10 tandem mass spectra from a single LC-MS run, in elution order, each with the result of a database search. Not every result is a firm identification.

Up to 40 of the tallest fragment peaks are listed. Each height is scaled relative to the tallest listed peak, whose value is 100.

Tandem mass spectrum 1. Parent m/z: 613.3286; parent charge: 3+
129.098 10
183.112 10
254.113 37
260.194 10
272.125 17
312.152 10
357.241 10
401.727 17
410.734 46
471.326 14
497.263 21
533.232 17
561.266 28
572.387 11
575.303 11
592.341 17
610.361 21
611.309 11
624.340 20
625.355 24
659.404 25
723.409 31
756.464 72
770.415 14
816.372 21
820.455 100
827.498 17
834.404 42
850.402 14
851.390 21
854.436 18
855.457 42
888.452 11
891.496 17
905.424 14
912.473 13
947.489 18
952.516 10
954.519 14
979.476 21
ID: M[Oxidation]QKEITSLAPSTM[Oxidation]KIK (0.90)
Interpreted peaks: 260.19 is y2, 401.73 is y7-H2O 2+, 410.73 is y7 2+, 471.33 is y4-CH4SO, 533.23 is b4, 659.40 is y6-CH4SO, 723.41 is y6, 756.46 is y7-CH4SO, 820.46 is y7, 827.50 is y8-CH4SO, 834.40 is b7, 891.50 is y8, 947.49 is b8, 954.52 is b9-CH4SO

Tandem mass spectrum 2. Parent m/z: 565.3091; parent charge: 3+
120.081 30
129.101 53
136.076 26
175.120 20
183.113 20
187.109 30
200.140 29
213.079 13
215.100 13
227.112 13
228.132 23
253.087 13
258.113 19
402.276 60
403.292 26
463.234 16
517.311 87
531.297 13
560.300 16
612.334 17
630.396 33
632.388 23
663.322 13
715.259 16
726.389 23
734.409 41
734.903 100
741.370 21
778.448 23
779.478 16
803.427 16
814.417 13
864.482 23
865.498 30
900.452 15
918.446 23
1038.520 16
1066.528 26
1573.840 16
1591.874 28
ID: NLNNRFASFIDKVR (0.90)
Interpreted peaks: 120.08 is imm. F, 175.12 is y1, 200.14 is a2, 228.13 is b2, 402.28 is y3, 517.31 is y4, 630.40 is y5, 741.37 is b6-H2O, 864.48 is y7

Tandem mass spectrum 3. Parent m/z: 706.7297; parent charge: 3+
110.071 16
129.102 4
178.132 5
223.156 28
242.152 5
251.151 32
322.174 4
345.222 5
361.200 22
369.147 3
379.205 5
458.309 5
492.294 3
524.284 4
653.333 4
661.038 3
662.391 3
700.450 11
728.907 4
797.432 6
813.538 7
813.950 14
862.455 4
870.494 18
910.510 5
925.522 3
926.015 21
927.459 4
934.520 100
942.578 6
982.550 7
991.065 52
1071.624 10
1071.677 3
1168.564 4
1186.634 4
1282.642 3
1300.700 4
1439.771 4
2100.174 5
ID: HLQLAVRNDEELNKLLGR (0.99)
Interpreted peaks: 110.07 is imm. H, 223.16 is a2, 242.15 is int(LQ), 251.15 is b2, 345.22 is y3, 361.20 is b3-H2O, 379.21 is b3, 458.31 is y4, 492.29 is b4, 524.28 is b9 2+, 653.33 is b11 2+, 662.39 is b6, 700.45 is y6, 728.91 is y12 2+, 813.54 is y7, 813.95 is y14 2+, 870.49 is y15 2+, 925.52 is y16-H2O 2+, 926.02 is y16-NH3 2+, 934.52 is y16 2+, 942.58 is y8, 982.55 is y17-NH3 2+, 991.07 is y17 2+, 1071.62 is y9, 1186.63 is y10, 1300.70 is y11, 1439.77 is y12-NH3

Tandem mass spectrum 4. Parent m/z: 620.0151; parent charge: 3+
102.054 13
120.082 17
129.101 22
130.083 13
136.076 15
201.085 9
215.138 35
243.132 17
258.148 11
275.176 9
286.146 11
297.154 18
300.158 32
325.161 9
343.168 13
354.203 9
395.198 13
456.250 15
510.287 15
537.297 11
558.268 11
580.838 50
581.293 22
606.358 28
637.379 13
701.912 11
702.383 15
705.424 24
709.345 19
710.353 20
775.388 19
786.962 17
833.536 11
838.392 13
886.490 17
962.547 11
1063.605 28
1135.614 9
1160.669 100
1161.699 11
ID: GDLGIEIPTEKVFLAQK (0.99)
Interpreted peaks: 120.08 is imm. F, 258.15 is a3, 275.18 is y2, 286.15 is b3, 300.16 is int(GIE), 343.17 is b4, 456.25 is b5, 580.84 is y10 2+, 606.36 is y5, 637.38 is y11 2+, 701.91 is y12 2+, 702.38 is int(PTEKVF), 705.42 is y6, 786.96 is y14 2+, 833.54 is y7, 1063.61 is y9, 1135.61 is b11-H2O, 1160.67 is y10

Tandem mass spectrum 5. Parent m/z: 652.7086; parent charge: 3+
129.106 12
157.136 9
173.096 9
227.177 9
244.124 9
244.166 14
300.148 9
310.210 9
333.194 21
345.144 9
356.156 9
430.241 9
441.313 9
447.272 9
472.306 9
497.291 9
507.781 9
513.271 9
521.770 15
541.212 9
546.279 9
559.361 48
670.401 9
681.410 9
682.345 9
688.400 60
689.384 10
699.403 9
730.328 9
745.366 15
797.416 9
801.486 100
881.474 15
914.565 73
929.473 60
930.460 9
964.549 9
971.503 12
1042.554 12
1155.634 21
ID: AIKGAGTDTNILIEILASR (0.90)
Interpreted peaks: 157.14 is a2, 227.18 is int(IL), 333.19 is y3, 345.14 is int(AGTD), 513.27 is b11-NH3 2+, 521.77 is b11 2+, 559.36 is y5, 670.40 is y6-H2O, 688.40 is y6, 797.42 is b9-H2O, 801.49 is y7, 914.57 is y8, 929.47 is b10, 1042.55 is b11, 1155.63 is b12

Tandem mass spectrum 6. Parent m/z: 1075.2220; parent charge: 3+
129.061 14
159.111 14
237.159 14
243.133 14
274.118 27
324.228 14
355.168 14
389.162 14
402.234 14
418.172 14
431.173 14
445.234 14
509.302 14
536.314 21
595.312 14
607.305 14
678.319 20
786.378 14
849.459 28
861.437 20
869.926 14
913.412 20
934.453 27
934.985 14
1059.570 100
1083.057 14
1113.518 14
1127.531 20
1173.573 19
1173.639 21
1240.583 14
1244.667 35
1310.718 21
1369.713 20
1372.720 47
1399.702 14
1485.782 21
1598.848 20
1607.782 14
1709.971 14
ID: DQSSSVLSHGELEKQLLQANPILEAFGNAK (0.90)
Interpreted peaks: 243.13 is int(EL), 324.23 is int(PIL), 786.38 is b8-H2O, 849.46 is y8, 861.44 is b16-NH3 2+, 869.93 is b16 2+, 1059.57 is y10, 1083.06 is b20 2+, 1173.64 is y11, 1240.58 is b12, 1244.67 is y12, 1310.72 is y24 2+, 1372.72 is y13, 1485.78 is y14, 1607.78 is b15-H2O

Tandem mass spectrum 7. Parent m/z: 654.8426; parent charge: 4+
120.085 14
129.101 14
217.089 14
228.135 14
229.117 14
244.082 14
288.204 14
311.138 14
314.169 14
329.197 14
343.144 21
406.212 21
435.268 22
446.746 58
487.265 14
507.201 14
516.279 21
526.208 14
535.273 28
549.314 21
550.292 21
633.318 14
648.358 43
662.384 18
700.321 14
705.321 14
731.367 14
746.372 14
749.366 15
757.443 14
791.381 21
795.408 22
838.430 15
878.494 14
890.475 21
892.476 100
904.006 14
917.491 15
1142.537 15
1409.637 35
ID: VVDYTTAKEFADSLAIPFLETSAK (0.60) or other (0.40)
Interpreted peaks: 314.17 is b3, 446.75 is y8 2+, 535.27 is y5, 648.36 is y6, 892.48 is y8

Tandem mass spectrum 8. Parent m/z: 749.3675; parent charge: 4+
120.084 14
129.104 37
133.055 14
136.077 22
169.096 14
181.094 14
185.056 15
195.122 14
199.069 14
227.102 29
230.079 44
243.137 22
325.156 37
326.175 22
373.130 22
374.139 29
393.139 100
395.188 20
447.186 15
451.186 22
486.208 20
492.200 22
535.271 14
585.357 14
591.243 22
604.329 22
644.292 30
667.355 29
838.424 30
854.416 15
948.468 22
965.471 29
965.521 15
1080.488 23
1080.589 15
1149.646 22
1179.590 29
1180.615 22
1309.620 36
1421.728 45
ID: DNYVPEVSALDQEIIEVDTDTKEMLK (0.60) or other (0.40)
Interpreted peaks: 136.08 is imm. Y, 230.08 is b2, 393.14 is b3, 492.20 is b4, 948.47 is y8-NH3, 1179.59 is y10, 1421.73 is y12

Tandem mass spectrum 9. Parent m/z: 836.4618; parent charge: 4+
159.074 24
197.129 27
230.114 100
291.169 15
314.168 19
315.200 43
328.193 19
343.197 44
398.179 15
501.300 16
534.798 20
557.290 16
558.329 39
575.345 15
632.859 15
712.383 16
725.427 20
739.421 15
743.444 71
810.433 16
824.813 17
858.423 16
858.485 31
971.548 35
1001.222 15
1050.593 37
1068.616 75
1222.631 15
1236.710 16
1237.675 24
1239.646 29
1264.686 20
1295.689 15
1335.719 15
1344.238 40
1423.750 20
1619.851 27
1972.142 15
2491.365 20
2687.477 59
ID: TGAIVDVPVGEELLGRVVDALGNPIDGKGPLGSK (0.90)
Interpreted peaks: 159.07 is b2, 197.13 is int(VP), 230.11 is b3, 291.17 is y3, 314.17 is int(VDV), 315.20 is a4, 343.20 is b4, 501.30 is y5, 534.80 is y11 2+, 557.29 is b6, 558.33 is y6, 725.43 is y8-H2O, 743.44 is y8, 810.43 is y17-H2O 2+, 971.55 is y10, 1050.59 is y11-H2O, 1068.62 is y11, 1222.63 is y13-NH3, 1237.68 is y25-NH3 2+, 1239.65 is y13, 1295.69 is y26 2+, 1335.72 is y14-NH3, 1344.24 is y27 2+, 1619.85 is y17-H2O, 2491.37 is y25, 2687.48 is y27

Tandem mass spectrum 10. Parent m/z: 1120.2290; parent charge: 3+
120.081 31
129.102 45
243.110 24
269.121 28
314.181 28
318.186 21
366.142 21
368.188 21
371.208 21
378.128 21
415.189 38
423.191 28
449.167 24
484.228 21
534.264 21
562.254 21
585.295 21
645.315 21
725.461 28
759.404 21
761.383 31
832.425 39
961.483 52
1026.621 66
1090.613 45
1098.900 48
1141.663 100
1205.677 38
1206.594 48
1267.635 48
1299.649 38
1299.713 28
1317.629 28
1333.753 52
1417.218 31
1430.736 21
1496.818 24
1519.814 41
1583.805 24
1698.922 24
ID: KAFDDAIAELDQLTEDSYKDSTLIM[Oxidation]QLLR (0.90)
Interpreted peaks: 120.08 is imm. F, 378.13 is int(FDD), 449.17 is int(AFDD), 761.38 is b7, 832.43 is b8, 1090.61 is y9, 1098.90 is p-CH4SO 3+, 1141.66 is y10-CH4SO, 1205.68 is y10, 1299.65 is y22 2+, 1317.63 is b12, 1333.75 is y11, 1430.74 is b13, 1496.82 is y12, 1583.81 is b28-H2O 2+

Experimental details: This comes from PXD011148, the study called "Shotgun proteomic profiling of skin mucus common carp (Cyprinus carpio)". Biological source: Cyprinus carpio. The digestion used trypsin. Instrument used: TripleTOF 5600.